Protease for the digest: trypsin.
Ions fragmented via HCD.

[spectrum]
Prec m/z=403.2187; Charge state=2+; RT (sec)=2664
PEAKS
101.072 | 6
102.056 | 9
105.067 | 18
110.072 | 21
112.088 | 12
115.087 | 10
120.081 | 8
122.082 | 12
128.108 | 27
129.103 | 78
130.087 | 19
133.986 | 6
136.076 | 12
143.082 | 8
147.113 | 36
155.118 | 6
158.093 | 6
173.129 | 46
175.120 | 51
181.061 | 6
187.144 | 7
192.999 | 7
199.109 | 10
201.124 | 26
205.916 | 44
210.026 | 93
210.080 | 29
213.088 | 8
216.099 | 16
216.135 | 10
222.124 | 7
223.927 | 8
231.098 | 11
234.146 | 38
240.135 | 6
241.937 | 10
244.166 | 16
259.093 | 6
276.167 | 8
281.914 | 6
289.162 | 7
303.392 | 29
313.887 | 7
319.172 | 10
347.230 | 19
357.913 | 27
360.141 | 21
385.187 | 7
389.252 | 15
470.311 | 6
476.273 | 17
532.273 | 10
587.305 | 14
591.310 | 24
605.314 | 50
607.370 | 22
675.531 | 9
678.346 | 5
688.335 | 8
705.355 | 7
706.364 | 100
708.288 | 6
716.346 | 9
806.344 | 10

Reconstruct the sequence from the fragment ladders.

For precursor m/z 403.2187 and charge 2+: neutral mass 804.423 Da.

y ions read from the C-terminal end; the starting point is water plus a proton (19.018):
y1 147.113: +128.095 = K
y2 234.146: +87.033 = S
y3 347.230: +113.084 = L/I
y4 476.273: +129.043 = E
y5 605.314: +129.041 = E
y6 706.364: +101.050 = T
Last y -> MH+ (whole peptide): 99.07 = V

VTEELSK matches; calculated mass 804.423 Da. The ladders do not distinguish L from I.

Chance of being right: 90%
Interpreted peaks: 147.113 = y1; 234.146 = y2; 347.230 = y3; 476.273 = y4; 605.314 = y5; 706.364 = y6; 201.124 = b2; 129.103 = y1-H2O; 130.087 = y1-NH3; 216.135 = y2-H2O; 587.305 = y5-H2O; 173.129 = a2; 360.141 = int TEE; 102.056 = Imm-E